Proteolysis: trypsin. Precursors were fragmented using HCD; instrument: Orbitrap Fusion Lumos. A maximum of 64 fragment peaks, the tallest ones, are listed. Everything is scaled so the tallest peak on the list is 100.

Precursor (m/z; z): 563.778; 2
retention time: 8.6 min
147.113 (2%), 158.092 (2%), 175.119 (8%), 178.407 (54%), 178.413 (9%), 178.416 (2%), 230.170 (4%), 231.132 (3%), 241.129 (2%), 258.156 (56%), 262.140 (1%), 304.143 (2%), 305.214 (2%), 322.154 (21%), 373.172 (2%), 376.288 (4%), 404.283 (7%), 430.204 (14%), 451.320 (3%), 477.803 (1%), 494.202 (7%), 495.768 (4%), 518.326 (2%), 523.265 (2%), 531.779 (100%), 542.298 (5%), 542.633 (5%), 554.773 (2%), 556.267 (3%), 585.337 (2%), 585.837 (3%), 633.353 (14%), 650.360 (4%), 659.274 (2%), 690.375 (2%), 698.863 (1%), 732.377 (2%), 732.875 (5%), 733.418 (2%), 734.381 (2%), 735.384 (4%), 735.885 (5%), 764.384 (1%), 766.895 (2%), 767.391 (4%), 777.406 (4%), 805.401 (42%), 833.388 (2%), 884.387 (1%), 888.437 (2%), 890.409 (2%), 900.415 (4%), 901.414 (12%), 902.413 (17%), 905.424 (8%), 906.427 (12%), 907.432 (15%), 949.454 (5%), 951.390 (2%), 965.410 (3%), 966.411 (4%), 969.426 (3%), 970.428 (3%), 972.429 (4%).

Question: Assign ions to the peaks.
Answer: 158.092: y1-NH3, 175.119: y1, 258.156: y2-CH4SO, 304.143: y2-H2O, 305.214: whole tag, 322.154: y2, 376.288: a1, 404.283: b1, 430.204: y4-CH4SO, 494.202: y4, 518.326: b2, 531.779: prec-CH4SO++, 554.773: prec-H2O++, 633.353: b3, 659.274: y6-CH4SO, 690.375: b4, 777.406: a5, 805.401: b5, 888.437: b6-CH4SO

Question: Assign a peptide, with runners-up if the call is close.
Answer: [TMTpro]-VNDGDM[Oxidation]R
Conf.: 99%

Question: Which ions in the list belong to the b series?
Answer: b1, b2, b3, b4 and b5.

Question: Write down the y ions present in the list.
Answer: y1, y2 and y4.